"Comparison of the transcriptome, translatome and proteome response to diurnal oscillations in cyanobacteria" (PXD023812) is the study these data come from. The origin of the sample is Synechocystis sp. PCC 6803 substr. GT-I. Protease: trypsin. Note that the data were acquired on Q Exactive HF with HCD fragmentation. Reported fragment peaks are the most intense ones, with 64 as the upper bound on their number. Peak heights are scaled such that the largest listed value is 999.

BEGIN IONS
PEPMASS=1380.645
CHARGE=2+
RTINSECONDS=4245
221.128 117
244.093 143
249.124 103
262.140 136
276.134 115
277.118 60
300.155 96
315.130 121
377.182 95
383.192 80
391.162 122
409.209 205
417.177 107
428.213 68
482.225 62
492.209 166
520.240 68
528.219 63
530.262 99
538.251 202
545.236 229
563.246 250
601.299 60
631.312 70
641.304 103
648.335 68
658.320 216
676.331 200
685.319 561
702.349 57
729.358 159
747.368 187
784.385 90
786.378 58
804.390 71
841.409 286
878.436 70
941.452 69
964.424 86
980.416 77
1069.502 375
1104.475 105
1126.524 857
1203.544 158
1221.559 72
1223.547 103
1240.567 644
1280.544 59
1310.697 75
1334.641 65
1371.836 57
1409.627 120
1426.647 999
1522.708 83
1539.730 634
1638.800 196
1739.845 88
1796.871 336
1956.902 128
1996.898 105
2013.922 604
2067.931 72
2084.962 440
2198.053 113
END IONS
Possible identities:
1) TFQDALAGC(cam)GTVIWNGPMGVFEFDK - 99%
Mods: carbamidomethylation on C9
Elemental formula: C125H182N30O37S2
Monoisotopic mass: 2759.2724 Da
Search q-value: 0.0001
Neutral mass: 2759.275 Da
Ion assignments: a2 (221.128); int. QD (244.093); b2 (249.124); y2 (262.140); int. FQ (276.134); int. FE (277.118); int. DAL (300.155); int. QDA (315.130); b3 (377.182); int. FQD (391.162); y3 (409.209); int. QDAL (428.213); b4 (492.209); y4-H2O (520.240); y4 (538.251); b5-H2O (545.236); b5 (563.246); a6 (648.335); b6-H2O (658.320); b6 (676.331); y5 (685.319); b7-H2O (729.358); b7 (747.368); y6 (784.385); b8-H2O (786.378); b8 (804.390); y7 (841.409); b9 (964.424); y9 (1069.502); b11-H2O (1104.475); y10 (1126.524); b12-H2O (1203.544); b12 (1221.559); y11-NH3 (1223.547); y11 (1240.567); b13 (1334.641); y12-NH3 (1409.627); y12 (1426.647); y13-NH3 (1522.708); y13 (1539.730); y14 (1638.800); y15 (1739.845); y16 (1796.871); y17 (1956.902); y18-NH3 (1996.898); y18 (2013.922); y19-NH3 (2067.931); y19 (2084.962); y20 (2198.053)